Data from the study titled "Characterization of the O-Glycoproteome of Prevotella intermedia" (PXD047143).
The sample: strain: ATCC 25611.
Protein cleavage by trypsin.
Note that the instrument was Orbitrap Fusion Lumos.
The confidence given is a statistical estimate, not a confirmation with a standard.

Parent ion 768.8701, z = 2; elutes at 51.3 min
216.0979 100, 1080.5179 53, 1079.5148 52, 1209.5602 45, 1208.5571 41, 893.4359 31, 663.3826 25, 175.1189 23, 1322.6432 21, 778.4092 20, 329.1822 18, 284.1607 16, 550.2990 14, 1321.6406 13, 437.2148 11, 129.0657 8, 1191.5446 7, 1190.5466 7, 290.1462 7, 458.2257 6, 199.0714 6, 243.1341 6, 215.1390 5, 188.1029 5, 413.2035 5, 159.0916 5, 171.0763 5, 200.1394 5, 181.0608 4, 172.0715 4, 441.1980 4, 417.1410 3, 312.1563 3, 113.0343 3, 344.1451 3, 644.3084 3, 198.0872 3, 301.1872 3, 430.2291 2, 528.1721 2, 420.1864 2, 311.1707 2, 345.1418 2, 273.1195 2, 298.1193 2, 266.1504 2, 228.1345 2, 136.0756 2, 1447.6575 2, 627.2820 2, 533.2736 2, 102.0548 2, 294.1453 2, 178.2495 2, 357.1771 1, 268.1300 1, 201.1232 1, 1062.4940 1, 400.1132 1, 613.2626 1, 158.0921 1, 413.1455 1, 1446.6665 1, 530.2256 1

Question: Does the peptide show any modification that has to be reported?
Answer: Nope.

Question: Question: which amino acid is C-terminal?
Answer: R, arginine.

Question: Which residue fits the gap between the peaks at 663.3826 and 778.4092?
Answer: Delta = 115.0266; match: aspartate (D) (residue mass 115.0269).

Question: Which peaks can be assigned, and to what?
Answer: 102.0548 (Imm-E), 158.0921 (y1-NH3), 159.0916 (Imm-W), 175.1189 (y1), 188.1029 (a2), 198.0872 (b2-H2O), 199.0714 (b2-NH3), 200.1394 (NI-CO internal), 215.1390 (IE-CO internal), 216.0979 (b2), 228.1345 (NI internal), 243.1341 (IE internal), 273.1195 (y2-NH3), 290.1462 (y2), 301.1872 (a3), 311.1707 (b3-H2O), 312.1563 (b3-NH3), 329.1822 (b3), 344.1451 (DDI internal), 357.1771 (NIE internal), 417.1410 (WDD internal), 420.1864 (y3-NH3), 430.2291 (a4), 437.2148 (y3), 441.1980 (b4-NH3), 458.2257 (b4), 530.2256 (WDDI internal), 533.2736 (y4-NH3), 550.2990 (y4), 627.2820 (b5-NH3), 644.3084 (b5), 663.3826 (y5), 778.4092 (y6), 893.4359 (y7), 1062.4940 (y8-NH3), 1079.5148 (y8), 1080.5179 (y8+i), 1190.5466 (y9-H2O), 1191.5446 (y9-H2O+i), 1208.5571 (y9), 1209.5602 (y9+i), 1321.6406 (y10), 1322.6432 (y10+i)

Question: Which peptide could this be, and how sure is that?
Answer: TNIEWDDILFDR, 99%

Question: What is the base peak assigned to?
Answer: The peak at m/z 216.0979 comes from b2, that is, the first 2 residues (TN), charge 1+.

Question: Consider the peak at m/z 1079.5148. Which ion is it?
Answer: Ion: y8. m/z: 1079.5148. Corresponds to the last 8 residues (WDDILFDR), charge 1+.

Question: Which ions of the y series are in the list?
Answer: y1, y2, y3, y4, y5, y6, y7, y8, y9 and y10.